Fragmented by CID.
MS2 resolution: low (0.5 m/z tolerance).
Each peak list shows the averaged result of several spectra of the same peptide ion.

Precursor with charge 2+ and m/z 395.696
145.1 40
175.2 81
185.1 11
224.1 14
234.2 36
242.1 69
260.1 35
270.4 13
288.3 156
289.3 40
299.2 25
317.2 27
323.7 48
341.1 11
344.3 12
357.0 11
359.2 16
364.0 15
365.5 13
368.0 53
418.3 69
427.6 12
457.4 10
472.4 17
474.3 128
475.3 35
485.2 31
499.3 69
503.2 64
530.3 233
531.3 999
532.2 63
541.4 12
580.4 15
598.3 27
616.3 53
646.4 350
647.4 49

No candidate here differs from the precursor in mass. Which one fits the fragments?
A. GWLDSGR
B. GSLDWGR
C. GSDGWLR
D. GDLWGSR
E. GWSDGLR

(C)
b and y ions matched to peaks: 4 for A, 6 for B, 11 for C, 3 for D and 4 for E.

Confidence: confident
Marked peaks:
  531.3 y4+
  646.4 y5+
  288.3 y2+
  474.3 y3+
  175.2 y1+
  242.1 b3-H2O+
  503.2 b5+
  532.2 y4+ iso1
  616.3 b6+
  647.4 y5+ iso1
  323.7 y5++
  145.1 b2+
  260.1 b3+
  485.2 b5-H2O+
  317.2 b4+
  598.3 b6-H2O+
  299.2 b4-H2O+